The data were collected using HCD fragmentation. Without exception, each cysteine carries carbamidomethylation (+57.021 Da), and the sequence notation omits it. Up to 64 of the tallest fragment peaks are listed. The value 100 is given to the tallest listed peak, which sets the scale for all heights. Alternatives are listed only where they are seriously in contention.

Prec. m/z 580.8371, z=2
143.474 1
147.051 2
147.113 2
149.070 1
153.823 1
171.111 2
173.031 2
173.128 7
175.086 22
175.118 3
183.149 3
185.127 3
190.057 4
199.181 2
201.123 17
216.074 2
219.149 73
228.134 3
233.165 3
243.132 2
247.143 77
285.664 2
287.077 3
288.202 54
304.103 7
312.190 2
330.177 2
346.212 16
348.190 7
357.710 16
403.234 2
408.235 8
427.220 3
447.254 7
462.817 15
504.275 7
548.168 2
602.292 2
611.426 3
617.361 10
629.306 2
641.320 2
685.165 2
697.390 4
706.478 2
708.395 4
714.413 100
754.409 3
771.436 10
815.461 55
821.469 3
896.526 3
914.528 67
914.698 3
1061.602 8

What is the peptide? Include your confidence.
VFVTPLTDLR
Reliability: 0.99
Other contenders: n/a

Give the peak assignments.
VT-CO internal 173.13; y1 175.12; VT internal 201.12; a2 219.15; b2 247.14; y2 288.20; TPL internal 312.19; b3 346.21; FVT internal 348.19; y6++ 357.71; y7++ 408.24; PLTD internal 427.22; b4 447.25; y4 504.28; y5 617.36; y6-NH3 697.39; y6 714.41; y7 815.46; y8-H2O 896.53; y8 914.53; y9 1061.60